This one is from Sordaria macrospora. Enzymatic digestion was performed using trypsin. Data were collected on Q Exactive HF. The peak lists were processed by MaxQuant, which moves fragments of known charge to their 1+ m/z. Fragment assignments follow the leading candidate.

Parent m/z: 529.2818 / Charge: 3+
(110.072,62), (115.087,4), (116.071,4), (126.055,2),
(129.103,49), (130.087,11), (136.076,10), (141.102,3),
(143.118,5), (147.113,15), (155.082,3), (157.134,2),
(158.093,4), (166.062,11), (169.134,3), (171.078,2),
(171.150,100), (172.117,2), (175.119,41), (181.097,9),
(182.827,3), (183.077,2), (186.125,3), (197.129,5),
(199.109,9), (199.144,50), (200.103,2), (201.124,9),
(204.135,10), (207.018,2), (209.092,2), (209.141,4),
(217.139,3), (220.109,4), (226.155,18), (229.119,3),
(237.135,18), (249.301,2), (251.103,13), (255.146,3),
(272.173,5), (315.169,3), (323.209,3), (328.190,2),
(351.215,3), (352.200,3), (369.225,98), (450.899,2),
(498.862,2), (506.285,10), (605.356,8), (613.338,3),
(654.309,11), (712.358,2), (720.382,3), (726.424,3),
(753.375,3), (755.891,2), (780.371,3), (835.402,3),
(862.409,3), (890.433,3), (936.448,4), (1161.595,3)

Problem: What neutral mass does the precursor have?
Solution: Computed: 1584.824 Da. Method: (m/z − 1.00728) × 3.

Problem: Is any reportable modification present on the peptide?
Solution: No.

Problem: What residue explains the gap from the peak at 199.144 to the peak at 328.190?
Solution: The gap equals 129.046 and corresponds to glutamate (E), which has a residue mass of 129.043.

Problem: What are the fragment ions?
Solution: {"y1 +R": 175.12, "y2 +P": 272.17, "y3 +P": 369.23, "y4 +H": 506.29, "y5 +V": 605.36, "y6 +D": 720.38, "y7 +D": 835.40, "y8 +T": 936.45, "y10 +PK": 1161.60, "b2 +VV": 199.14, "b3 +E": 328.19, "y1-NH3": 158.09, "y2-NH3": 255.15, "y3-H2O": 351.22, "y3-NH3": 352.20, "a2": 171.15, "int VE-CO": 201.12, "int VH-CO": 209.14, "int PK": 226.16, "int VE": 229.12, "int VH": 237.14, "int PPK": 323.21, "int PPKTDD": 654.31, "H immonium": 110.07}

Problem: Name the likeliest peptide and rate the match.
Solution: VVEPPKTDDVHPPR (prob. 99%)

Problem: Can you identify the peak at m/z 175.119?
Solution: The signal at m/z 175.119 corresponds to y1, namely the last residue (R), charge 1+.

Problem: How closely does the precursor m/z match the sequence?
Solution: The theoretical m/z is 529.2826, which gives an error of -1.5 ppm.